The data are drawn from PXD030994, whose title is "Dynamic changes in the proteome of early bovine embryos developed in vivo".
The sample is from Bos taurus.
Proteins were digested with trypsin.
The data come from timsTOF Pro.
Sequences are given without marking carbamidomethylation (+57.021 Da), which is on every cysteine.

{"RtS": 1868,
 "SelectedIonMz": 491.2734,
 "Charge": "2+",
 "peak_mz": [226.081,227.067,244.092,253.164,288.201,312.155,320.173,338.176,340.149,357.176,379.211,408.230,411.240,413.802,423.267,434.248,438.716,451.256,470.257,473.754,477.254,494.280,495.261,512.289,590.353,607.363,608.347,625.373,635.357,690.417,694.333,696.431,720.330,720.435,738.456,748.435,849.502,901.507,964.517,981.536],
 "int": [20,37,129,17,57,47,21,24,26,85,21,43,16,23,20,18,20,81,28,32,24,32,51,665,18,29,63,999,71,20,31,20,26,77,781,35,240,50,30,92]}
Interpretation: DQLLSHLR, 0.99
Modified residues: none; Elemental formula: C42H72N14O13; Theoretical neutral mass: 980.5403 Da; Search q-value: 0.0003; Source protein: NLR family pyrin domain containing 13 (NLRP13, G3MYV6); Neutral mass: 980.532 Da; Residues the ladder does not order: D1-Q2, S5-H6, L7-R8
Annotated peaks:
226.081 b2-H2O
227.067 b2-NH3
244.092 b2
288.201 y2
340.149 b3-NH3
357.176 b3
408.230 y3-NH3
470.257 b4
494.280 y4-H2O
495.261 y4-NH3
512.289 y4
607.363 y5-H2O
608.347 y5-NH3
625.373 y5
738.456 y6
981.536 p